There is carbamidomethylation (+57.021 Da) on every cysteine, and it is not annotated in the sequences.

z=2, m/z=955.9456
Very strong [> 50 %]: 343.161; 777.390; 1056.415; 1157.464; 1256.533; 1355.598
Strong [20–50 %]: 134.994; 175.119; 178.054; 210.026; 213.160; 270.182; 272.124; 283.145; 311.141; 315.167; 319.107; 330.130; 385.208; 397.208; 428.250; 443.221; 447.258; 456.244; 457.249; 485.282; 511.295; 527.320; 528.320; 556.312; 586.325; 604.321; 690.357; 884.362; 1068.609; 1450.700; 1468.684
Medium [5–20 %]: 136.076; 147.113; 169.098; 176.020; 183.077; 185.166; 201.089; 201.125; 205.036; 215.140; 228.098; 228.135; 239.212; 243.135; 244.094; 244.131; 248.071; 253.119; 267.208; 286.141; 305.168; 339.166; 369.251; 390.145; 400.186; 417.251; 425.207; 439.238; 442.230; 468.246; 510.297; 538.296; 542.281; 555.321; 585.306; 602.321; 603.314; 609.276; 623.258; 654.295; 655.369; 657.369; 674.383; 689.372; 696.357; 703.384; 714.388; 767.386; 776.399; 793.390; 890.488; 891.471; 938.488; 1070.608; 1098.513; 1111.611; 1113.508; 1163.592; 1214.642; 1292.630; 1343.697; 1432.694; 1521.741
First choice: EAEILVVTGDNFGCGSSR
Match confidence: 0.99
Lower-ranked matches: none close
Cleavages seen: 10 of 17 | Neutral mass: 1909.877 Da
Explained peaks: y12 = 1256.533, y11 = 1157.464, y13 = 1355.598, y10 = 1056.415, y14 = 1468.684, b3 = 330.130, b4 = 443.221, y8 = 884.362, y1 = 175.119, b4-H2O = 425.207, y6 = 623.258, b5-H2O = 538.296, b6 = 655.369, b2-H2O = 183.077, b2 = 201.089

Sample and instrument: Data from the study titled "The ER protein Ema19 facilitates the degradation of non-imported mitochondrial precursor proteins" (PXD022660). The study covers Chlamydomonas reinhardtii and Saccharomyces cerevisiae. The sample: material: cell lysate; medium: full medium with 2% glucose; extract: GFP-Trap co-immunoprecipitation, on-bead tryptic digest. The sample was digested using trypsin. MS instrument: Q Exactive HF. Fragments with a clear isotope pattern were recalculated as singly charged ions.